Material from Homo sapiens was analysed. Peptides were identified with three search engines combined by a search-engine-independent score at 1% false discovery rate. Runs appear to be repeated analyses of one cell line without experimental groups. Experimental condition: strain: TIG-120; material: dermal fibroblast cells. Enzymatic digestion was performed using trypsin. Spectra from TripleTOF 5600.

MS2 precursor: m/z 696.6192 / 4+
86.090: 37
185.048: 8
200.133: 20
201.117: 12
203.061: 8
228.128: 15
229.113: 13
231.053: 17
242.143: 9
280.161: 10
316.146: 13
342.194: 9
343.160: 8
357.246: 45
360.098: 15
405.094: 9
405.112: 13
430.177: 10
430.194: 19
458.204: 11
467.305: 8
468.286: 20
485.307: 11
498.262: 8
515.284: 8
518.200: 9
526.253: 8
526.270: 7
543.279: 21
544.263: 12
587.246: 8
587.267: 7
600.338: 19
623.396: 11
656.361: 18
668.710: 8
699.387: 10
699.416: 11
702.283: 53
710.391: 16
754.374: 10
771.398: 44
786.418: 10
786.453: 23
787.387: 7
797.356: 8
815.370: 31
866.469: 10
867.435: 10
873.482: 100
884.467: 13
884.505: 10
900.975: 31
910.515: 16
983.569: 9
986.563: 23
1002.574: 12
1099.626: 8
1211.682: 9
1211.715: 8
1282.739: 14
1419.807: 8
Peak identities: 357.246 = y(3) +PLK, 485.307 = y(4) +Q, 600.338 = y(5) +D, 699.416 = y(6) +V, 873.482 = y(8) +SS, 986.563 = y(9) +L, 1099.626 = y(10) +L, 430.194 = b(4), 543.279 = b(5) +L, 656.361 = b(6) +I, 771.398 = b(7) +D, 884.467 = b(8) +L, 468.286 = y(4)-NH3, 526.253 = b(5)-NH3, 754.374 = b(7)-NH3, 866.469 = b(8)-H2O, 867.435 = b(8)-NH3, 515.284 = a(5), 343.160 = internal-VDQ, 405.112 = internal-C(+57.02)ED, 702.283 = internal-PSLC(+57.02)ED
Proposed sequence: NLSDLIDLVPSLC(+57.02)EDLLSSVDQPLK 99%
Modifications: carbamidomethylation on C13
Calculated mass: 2782.4310 Da
Mass error: +6.0 ppm
Matched intensity: 48%
Bond coverage: 12 of 24
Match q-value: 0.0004
Protein match: F-actin-capping protein subunit beta (CAPZB, P47756)
Residues: 24-48
Order not fixed by the main ion series: N1-D4, V9-D15, P23-K25